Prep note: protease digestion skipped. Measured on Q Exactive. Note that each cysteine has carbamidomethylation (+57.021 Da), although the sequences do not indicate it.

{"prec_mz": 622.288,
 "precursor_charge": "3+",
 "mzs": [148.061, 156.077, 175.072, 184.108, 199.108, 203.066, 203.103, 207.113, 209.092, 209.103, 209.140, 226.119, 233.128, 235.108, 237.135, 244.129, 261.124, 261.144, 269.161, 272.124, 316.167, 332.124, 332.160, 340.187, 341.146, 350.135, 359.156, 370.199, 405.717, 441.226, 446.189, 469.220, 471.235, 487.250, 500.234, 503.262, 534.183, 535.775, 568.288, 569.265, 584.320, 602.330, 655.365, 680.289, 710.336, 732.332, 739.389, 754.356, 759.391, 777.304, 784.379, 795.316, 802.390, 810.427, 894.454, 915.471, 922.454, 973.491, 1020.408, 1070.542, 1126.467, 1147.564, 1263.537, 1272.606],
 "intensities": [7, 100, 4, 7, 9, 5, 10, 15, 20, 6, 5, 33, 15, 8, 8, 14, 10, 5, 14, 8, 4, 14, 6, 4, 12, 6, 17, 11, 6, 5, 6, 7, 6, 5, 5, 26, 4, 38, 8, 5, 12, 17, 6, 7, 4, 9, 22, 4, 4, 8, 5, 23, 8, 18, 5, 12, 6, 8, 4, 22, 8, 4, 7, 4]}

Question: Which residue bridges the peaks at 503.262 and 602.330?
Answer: Taking the difference yields 99.068, in agreement with valine (V), residue mass 99.068.

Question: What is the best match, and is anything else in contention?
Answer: DKDSFSDPYAHVSFLH
Assignment confidence: high
Runners-up: -

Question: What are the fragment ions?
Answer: 156.077: y1; 175.072: internal DS-CO; 203.066: internal DS; 207.113: internal SF-CO; 209.103: internal AH; 209.140: internal HV-CO; 226.119: b2-H2O; 233.128: internal PY-CO; 235.108: internal SF; 237.135: internal HV; 244.129: b2; 261.124: internal PY; 269.161: y2; 332.124: internal DSF-H2O; 332.160: internal PYA; 341.146: b3-H2O; 350.135: internal DSF; 359.156: b3; 370.199: y6++; 405.717: y7++; 446.189: b4; 469.220: internal PYAH; 471.235: internal YAHV; 487.250: y8++; 503.262: y4; 535.775: y9++; 568.288: internal PYAHV; 584.320: y5-H2O; 602.330: y5; 680.289: b6; 710.336: y12++; 739.389: y6; 777.304: b7-H2O; 795.316: b7; 810.427: y7; 973.491: y8; 1070.542: y9; 1126.467: b10; 1263.537: b11; 1272.606: y11

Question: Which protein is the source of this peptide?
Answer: Myoferlin (Myof, Q69ZN7, Mus musculus), residues 1142 to 1157.

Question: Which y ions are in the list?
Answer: y1, y2, y4, y5, y6, y7, y8, y9, y11 and y12.

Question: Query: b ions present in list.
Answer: b2, b3, b4, b6, b7, b10 and b11.

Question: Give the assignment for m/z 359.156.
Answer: m/z: 359.156 | Ion: b3 | Description: the first 3 residues (DKD), charge 1+